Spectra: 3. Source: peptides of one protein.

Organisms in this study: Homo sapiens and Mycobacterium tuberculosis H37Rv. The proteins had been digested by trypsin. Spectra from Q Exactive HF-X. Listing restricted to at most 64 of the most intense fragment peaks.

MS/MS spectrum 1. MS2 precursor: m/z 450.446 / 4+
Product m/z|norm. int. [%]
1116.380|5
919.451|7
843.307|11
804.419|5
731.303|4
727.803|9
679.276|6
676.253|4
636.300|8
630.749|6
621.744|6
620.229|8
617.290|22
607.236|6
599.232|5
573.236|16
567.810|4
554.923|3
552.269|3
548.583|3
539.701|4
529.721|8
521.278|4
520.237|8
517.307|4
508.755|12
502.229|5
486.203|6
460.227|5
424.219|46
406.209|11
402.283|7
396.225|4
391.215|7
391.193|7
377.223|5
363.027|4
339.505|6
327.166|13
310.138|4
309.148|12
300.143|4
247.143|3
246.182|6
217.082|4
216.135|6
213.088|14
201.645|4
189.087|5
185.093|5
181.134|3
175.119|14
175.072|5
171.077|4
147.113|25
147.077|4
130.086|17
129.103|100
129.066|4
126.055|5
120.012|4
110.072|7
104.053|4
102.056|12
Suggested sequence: ESKPPDSSKDEC(cys)MVK 90%
Ions assigned: 147.113 is y1; 246.182 is y2; 377.223 is y3; 599.232 is y4; 843.307 is y6; 486.203 is y7 2+; 529.721 is y8 2+; 573.236 is y9 2+; 630.749 is y10 2+; 679.276 is y11 2+; 727.803 is y12 2+; 217.082 is b2; 129.103 is y1-H2O; 130.086 is y1-NH3; 621.744 is y10-H2O 2+; 327.166 is b3-H2O; 424.219 is b4-H2O; 521.278 is b5-H2O; 636.300 is b6-H2O; 102.056 is a1; 189.087 is a2; 310.138 is internal PPD; 104.053 is Imm-M

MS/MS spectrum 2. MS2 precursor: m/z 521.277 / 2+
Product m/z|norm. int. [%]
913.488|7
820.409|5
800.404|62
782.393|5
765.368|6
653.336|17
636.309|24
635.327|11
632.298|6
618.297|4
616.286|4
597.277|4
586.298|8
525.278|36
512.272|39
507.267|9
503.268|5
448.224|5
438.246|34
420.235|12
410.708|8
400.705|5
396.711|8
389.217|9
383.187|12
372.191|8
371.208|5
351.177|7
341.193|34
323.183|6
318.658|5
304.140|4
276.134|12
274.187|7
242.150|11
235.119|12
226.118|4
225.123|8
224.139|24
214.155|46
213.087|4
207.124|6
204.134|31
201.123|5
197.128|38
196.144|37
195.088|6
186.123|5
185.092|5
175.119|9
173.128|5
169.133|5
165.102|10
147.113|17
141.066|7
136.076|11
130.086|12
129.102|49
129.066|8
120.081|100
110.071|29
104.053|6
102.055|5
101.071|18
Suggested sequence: QLFQSPHGK 99%
Ions assigned: 147.113 is y1; 204.134 is y2; 341.193 is y3; 438.246 is y4; 525.278 is y5; 653.336 is y6; 800.404 is y7; 400.705 is y7 2+; 913.488 is y8; 242.150 is b2; 389.217 is b3; 448.224 is b8 2+; 129.102 is y1-H2O; 130.086 is y1-NH3; 186.123 is y2-H2O; 323.183 is y3-H2O; 420.235 is y4-H2O; 507.267 is y5-H2O; 635.327 is y6-H2O; 636.309 is y6-NH3; 318.658 is y6-NH3 2+; 782.393 is y7-H2O; 224.139 is b2-H2O; 225.123 is b2-NH3; 371.208 is b3-H2O; 372.191 is b3-NH3; 586.298 is b5-H2O; 820.409 is b7-H2O; 410.708 is b7-H2O 2+; 101.071 is a1; 214.155 is a2; 512.272 is parent-H2O 2+; 185.092 is internal SP; 195.088 is internal HG; 207.124 is internal PH-CO; 235.119 is internal PH; 276.134 is internal FQ; 110.071 is Imm-H; 120.081 is Imm-F

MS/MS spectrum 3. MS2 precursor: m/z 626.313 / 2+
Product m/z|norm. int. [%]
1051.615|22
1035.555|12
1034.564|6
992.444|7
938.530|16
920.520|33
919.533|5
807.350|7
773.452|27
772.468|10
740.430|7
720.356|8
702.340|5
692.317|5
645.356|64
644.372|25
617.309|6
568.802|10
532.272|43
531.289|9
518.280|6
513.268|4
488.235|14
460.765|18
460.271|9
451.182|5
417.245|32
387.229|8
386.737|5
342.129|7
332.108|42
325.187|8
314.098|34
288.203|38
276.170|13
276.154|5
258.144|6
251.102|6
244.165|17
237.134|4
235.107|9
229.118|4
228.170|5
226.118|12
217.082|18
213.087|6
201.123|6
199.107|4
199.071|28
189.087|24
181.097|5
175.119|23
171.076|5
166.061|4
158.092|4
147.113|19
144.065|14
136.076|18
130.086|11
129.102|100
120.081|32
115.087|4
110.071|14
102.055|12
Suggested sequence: DTDFKLN(deam)ELR 99%
Ions assigned: 175.119 is y1; 288.203 is y2; 417.245 is y3; 532.272 is y4; 645.356 is y5; 773.452 is y6; 387.229 is y6 2+; 920.520 is y7; 460.765 is y7 2+; 1035.555 is y8; 518.280 is y8 2+; 568.802 is y9 2+; 217.082 is b2; 332.108 is b3; 720.356 is b6; 158.092 is y1-NH3; 199.071 is b2-H2O; 314.098 is b3-H2O; 702.340 is b6-H2O; 189.087 is a2; 617.309 is parent-H2O 2+; 201.123 is internal LN(deam)-CO; 229.118 is internal LN(deam); 276.170 is internal FK; 102.055 is Imm-E; 120.081 is Imm-F

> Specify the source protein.
Serotransferrin (TF, Q29443, Bos taurus).

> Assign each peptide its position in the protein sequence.
DTDFKLNELR (122-131), QLFQSPHGK (306-314), ESKPPDSSKDECMVK (351-365).

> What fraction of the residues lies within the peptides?
A total of 34 of 704 residues (5%).